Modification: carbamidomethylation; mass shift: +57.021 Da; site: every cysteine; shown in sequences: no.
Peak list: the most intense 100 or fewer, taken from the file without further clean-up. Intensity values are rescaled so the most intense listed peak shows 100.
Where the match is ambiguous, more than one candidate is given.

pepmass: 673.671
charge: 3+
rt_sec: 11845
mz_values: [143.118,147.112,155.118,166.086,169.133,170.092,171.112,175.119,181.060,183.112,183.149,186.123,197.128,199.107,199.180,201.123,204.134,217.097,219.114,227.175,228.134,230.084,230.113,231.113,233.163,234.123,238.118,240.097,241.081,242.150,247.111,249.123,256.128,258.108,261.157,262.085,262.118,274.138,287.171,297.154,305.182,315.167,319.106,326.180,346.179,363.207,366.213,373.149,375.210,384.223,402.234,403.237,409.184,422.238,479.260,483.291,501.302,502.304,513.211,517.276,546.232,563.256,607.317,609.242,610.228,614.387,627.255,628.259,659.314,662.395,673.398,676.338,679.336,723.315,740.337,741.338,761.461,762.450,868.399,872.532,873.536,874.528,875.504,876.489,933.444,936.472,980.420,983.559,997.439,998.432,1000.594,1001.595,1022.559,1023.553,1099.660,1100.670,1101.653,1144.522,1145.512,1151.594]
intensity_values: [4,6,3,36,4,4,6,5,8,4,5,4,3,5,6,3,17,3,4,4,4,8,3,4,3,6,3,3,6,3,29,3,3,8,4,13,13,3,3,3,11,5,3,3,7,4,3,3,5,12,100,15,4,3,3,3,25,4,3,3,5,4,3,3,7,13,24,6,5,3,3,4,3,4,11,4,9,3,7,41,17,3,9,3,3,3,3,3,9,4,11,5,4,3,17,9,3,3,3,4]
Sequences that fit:
1) NM[+15.9949]GPPGGLQEFNFIVPTGK (confidence 0.99)
Mods: oxidation on M2
Chemical formula: C91H139N23O27S
Calculated monoisotopic mass: 2017.9931 Da
Explained intensity: 57%
Protein match: Far upstream element-binding protein 1 (FUBP1, Q96AE4)
Residues: 369-387
Taxon: Homo sapiens
Residues whose order the peaks leave open: N1-M2
Identified fragments:
m/z 147.112: y1 +K
m/z 204.134: y2 +G
m/z 305.182: y3 +T
m/z 402.234: y4 +P
m/z 501.302: y5 +V
m/z 614.387: y6 +I
m/z 761.461: y7 +F
m/z 875.504: y8 +N
m/z 1022.559: y9 +F
m/z 1151.594: y10 +E
m/z 262.085: b2 +NM[+15.9949]
m/z 319.106: b3 +G
m/z 513.211: b5 +PP
m/z 627.255: b7 +GG
m/z 740.337: b8 +L
m/z 868.399: b9 +Q
m/z 997.439: b10 +E
m/z 186.123: y2-H2O
m/z 287.171: y3-H2O
m/z 384.223: y4-H2O
m/z 483.291: y5-H2O
m/z 242.150: y5-H2O++
m/z 563.256: b7-CH4SO
m/z 609.242: b7-H2O
m/z 610.228: b7-NH3
m/z 676.338: b8-CH4SO
m/z 723.315: b8-NH3
m/z 933.444: b10-CH4SO
m/z 980.420: b10-NH3
m/z 143.118: internal GL-CO
m/z 169.133: internal VP-CO
m/z 171.112: internal GL
m/z 197.128: internal VP
m/z 199.107: internal PT
m/z 228.134: internal GGL
m/z 230.113: internal QE-CO
m/z 233.163: internal FI-CO
m/z 234.123: internal FN-CO
m/z 238.118: internal PTG-H2O
m/z 240.097: internal QE-H2O
m/z 256.128: internal PTG
m/z 258.108: internal QE
m/z 261.157: internal FI
m/z 262.118: internal FN
m/z 409.184: internal FNF
m/z 422.238: internal PPGGL
m/z 403.237: y4 iso1
m/z 502.304: y5 iso1
m/z 628.259: b7 iso1
m/z 741.338: b8 iso1

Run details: In terms of species, the sample is from Homo sapiens. Conditions of this sample: material: cell line; strain: OVSAHO. The experiment used HCD for fragmentation.